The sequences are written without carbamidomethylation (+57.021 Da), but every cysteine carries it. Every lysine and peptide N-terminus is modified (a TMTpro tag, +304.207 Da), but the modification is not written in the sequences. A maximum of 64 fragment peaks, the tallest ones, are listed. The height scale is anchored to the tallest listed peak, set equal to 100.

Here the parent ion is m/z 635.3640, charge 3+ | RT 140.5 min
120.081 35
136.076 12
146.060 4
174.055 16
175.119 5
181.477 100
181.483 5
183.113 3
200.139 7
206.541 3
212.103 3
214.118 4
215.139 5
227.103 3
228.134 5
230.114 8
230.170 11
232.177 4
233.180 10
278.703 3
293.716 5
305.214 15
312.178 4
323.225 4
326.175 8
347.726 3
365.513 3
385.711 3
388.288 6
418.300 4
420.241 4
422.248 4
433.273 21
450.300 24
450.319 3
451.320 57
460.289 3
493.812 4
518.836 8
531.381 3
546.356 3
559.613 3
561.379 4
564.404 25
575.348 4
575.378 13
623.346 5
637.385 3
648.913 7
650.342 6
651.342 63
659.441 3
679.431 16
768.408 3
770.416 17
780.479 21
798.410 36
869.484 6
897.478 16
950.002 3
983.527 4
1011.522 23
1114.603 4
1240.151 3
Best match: QW[+31.9898]FVNITDIK
Reliability: probable
Modified residues: dioxidation on W2 | Chemical formula: C76[13C]14H140N16[15N]4O24 | Precursor error: +0.1 ppm | Matched intensity: 53% | Source protein: Isoleucine--tRNA ligase, mitochondrial (Iars2, Q8BIJ6) | Location: 480-489 | Species: Mus musculus | Observed mass: 1903.070 Da | Residues whose order the peaks leave open: none
Marked peaks: 451.32 y1; 564.40 y2; 679.43 y3; 780.48 y4; 433.27 b1; 651.34 b2; 798.41 b3; 897.48 b4; 1011.52 b5; 623.35 a2; 770.42 a3; 869.48 a4; 983.53 a5; 200.14 NI-CO internal; 214.12 VN internal; 215.14 IT internal; 228.13 NI internal; 120.08 F immonium; 305.21 whole tag

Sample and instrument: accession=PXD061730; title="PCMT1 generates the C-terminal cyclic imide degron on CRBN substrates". Species in the dataset: Homo sapiens and Mus musculus. Experimental condition: run type: fraction series; material: hippocampus; tmt channels: wild type and Crbn knockout mice (4 each); fraction: 7. Enzymatic digestion was performed using trypsin. Instrument = Orbitrap Eclipse; fragmentation = HCD.